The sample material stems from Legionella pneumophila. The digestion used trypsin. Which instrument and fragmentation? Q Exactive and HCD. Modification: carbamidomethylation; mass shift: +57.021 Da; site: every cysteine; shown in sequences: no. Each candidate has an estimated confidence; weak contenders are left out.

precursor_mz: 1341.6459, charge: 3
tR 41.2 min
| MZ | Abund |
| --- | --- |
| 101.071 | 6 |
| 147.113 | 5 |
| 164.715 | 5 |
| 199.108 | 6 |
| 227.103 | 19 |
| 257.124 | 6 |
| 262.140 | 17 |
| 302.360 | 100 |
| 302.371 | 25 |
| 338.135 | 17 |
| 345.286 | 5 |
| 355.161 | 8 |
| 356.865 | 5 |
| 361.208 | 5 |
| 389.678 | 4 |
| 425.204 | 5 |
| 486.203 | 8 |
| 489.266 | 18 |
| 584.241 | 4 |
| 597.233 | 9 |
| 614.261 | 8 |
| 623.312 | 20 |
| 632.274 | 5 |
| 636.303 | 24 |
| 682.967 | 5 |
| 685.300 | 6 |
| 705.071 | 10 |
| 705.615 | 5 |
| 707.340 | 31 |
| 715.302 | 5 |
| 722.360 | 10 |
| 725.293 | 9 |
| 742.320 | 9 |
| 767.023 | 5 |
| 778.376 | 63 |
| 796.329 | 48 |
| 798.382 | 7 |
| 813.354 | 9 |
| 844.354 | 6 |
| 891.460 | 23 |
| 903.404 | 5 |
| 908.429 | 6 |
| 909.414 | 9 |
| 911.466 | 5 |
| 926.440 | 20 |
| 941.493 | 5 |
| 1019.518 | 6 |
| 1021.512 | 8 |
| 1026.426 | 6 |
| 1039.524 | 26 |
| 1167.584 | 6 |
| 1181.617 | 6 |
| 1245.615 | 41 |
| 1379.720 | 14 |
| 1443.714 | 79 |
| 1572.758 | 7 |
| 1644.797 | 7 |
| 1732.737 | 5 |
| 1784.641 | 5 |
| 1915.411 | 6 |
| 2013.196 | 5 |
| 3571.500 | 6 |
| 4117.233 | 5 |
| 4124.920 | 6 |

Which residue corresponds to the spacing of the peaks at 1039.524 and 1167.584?
Spacing 128.060 -> glutamine (Q), residue mass 128.059.

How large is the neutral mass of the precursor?
By the relation M = (m/z − 1.00728) × 3, M is 4021.916 Da.

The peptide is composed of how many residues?
It has 36 residues.

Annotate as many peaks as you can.
101.07 = a1; 147.11 = y1; 199.11 = internal PT; 227.10 = internal PE; 257.12 = internal QQ; 262.14 = y2; 338.14 = b3-NH3; 355.16 = b3; 361.21 = y3; 425.20 = internal EPTP; 486.20 = b4; 489.27 = y4; 597.23 = b5-NH3; 614.26 = b5; 623.31 = y11(2+); 636.30 = y5; 685.30 = internal PEMQQA; 707.34 = y6; 722.36 = y13(2+); 725.29 = b6-NH3; 742.32 = b6; 778.38 = y7; 796.33 = b7-NH3; 813.35 = b7; 891.46 = y8; 908.43 = b8-H2O; 909.41 = b8-NH3; 926.44 = b8; 1019.52 = y9; 1021.51 = b9-H2O; 1039.52 = b9; 1167.58 = b10; 1181.62 = y11-CH4SO; 1245.62 = y11; 1379.72 = y13-CH4SO; 1443.71 = y13; 1572.76 = y14

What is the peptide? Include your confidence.
QPEMQQALIQQLQNSQGQSNQAEPTPEQIAAM(ox)QVDK - 99%

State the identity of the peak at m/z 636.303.
It is y5 at m/z 636.303: the last 5 residues (MQVDK), charge 1+.

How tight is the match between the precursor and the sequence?
With a calculated m/z of 1341.6443, the error comes to +1.2 ppm.